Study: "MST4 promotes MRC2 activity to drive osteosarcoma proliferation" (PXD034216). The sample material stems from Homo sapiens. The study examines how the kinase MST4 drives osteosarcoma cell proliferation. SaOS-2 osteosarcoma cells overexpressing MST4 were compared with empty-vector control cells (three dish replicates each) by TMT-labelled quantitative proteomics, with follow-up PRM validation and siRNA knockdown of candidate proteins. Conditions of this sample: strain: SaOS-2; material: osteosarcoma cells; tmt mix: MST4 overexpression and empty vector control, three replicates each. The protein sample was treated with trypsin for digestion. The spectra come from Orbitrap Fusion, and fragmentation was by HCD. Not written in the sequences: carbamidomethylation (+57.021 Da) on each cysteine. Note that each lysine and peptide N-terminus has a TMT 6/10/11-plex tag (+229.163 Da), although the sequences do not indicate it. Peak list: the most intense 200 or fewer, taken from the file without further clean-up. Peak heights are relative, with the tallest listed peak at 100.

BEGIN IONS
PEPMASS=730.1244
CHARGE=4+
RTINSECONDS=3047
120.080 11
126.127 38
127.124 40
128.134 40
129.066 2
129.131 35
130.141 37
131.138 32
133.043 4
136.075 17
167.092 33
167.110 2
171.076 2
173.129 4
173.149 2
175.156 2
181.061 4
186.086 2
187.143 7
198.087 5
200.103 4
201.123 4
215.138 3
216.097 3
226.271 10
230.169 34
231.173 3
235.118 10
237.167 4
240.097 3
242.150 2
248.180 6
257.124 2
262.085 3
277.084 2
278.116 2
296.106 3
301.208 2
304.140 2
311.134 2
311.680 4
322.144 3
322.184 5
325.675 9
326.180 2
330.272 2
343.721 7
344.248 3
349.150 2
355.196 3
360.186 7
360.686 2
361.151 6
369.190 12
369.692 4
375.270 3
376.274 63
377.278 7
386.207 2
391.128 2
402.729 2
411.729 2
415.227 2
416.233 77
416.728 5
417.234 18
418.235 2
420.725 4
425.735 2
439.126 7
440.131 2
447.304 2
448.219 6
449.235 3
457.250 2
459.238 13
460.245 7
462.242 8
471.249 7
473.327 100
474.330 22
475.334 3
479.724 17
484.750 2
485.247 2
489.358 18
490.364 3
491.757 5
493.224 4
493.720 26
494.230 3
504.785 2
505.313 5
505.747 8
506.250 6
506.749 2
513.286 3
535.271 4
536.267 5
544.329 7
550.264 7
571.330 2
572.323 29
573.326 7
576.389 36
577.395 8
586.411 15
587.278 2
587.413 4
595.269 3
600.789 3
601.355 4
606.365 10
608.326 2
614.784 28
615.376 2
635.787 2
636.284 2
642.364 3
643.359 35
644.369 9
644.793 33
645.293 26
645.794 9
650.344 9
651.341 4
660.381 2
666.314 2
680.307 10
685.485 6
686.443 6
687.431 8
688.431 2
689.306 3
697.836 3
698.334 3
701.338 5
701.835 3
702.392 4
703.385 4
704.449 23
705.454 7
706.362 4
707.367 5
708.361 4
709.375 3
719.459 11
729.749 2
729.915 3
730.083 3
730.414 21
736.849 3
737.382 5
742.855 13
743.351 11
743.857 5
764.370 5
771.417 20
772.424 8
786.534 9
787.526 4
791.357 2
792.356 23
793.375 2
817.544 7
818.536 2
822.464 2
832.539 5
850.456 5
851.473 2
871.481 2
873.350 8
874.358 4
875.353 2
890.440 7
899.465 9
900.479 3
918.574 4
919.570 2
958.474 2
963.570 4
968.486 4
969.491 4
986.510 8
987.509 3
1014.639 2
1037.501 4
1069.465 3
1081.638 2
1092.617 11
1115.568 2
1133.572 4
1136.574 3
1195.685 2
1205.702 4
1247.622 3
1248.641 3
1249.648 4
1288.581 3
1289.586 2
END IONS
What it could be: {"DNLAQQSFNM[Oxidation]EQANYTIQSLK": "99%"}
Mods: oxidation on M10
Formula: C120[13C]8H203N31[15N]2O42S
Share of listed intensity explained: 37%
Bonds covered: 14 of 20
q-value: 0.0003
Source protein: Charged multivesicular body protein 5 (CHMP5, Q9NZZ3)
Taxon: Homo sapiens
Order taken from the database: D1-N2, Q6-S7, M10-A13, T16-I17
Ion assignments: 376.274 is y1+; 489.358 is y2+; 576.389 is y3+; 704.449 is y4+; 918.574 is y6+; 1081.638 is y7+; 1195.685 is y8+; 459.238 is b2+; 572.323 is b3+; 643.359 is b4+; 771.417 is b5+; 986.510 is b7+; 1133.572 is b8+; 1247.622 is b9+; 686.443 is y4-H2O+; 343.721 is y4-H2O++; 1115.568 is b8-H2O+; 544.329 is a3+; 349.150 is internal SFN; 391.128 is internal NM[Oxidation]E; 120.080 is imm. F; 136.075 is imm. Y; 230.169 is intact tag; 126.127 is tag reporter; 127.124 is tag reporter; 128.134 is tag reporter; 129.131 is tag reporter; 130.141 is tag reporter; 131.138 is tag reporter; 231.173 is intact tag M+1; 377.278 is y1+ M+1; 460.245 is b2+ M+1; 490.364 is y2+ M+1; 573.326 is b3+ M+1; 577.395 is y3+ M+1; 705.454 is y4+ M+1; 772.424 is b5+ M+1; 919.570 is y6+ M+1; 987.509 is b7+ M+1